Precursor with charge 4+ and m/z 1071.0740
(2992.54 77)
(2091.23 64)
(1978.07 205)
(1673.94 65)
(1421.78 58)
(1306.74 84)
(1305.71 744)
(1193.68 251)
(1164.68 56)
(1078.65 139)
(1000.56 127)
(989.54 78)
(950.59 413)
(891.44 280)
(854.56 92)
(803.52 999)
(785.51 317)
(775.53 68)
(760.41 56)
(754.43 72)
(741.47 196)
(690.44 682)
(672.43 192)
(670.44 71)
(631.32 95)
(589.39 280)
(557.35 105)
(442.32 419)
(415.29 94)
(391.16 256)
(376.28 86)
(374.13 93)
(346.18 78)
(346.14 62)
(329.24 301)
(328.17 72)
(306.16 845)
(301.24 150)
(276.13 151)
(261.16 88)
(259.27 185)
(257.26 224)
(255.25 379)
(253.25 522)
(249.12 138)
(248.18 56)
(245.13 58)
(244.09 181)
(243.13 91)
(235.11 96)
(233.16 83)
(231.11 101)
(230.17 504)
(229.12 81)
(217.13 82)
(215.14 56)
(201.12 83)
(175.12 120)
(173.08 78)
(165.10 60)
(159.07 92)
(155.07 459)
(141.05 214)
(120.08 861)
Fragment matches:
- 120.08: immonium F
- 175.12: y1
- 201.12: DL-CO internal
- 215.14: TL internal
- 217.13: PF-CO internal
- 229.12: DL internal
- 230.17: cleaved tag
- 231.11: FT-H2O internal
- 233.16: IF-CO internal
- 243.13: LE internal
- 244.09: QD internal
- 245.13: PF internal
- 249.12: FT internal
- 261.16: IF internal
- 276.13: FQ internal
- 301.24: a1
- 306.16: y2
- 328.17: PFT-H2O internal
- 329.24: b1
- 346.18: PFT internal
- 391.16: FQD internal
- 415.29: GK[TMT6plex] internal
- 442.32: b2
- 589.39: b3
- 631.32: y5
- 672.43: b4-H2O
- 690.44: b4
- 760.41: y11++
- 775.53: a5
- 785.51: b5-H2O
- 803.52: b5
- 891.44: y7
- 950.59: b6
- 989.54: y15++
- 1078.65: b7
- 1193.68: b8
- 1305.71: y9
- 1421.78: b10
- 1978.07: y15
Sequence: [TMT6plex]-VIFTLFQDLDFTFLEMNPFTLVDGK[TMT6plex]PYPLDMR
Match confidence: firm
Alternative assignments: none
Modifications: a TMT 6/10/11-plex tag on the N-terminus and a TMT 6/10/11-plex tag on K25; Matched intensity: 73%; Cleavages seen: 16 of 31; Measured neutral mass: 4280.267 Da

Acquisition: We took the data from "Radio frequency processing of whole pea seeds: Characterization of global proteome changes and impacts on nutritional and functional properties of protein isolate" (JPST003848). Taxon: Lathyrus oleraceus subsp. oleraceus. Peptides were produced with trypsin as the protease. Instrument for these spectra: Q Exactive.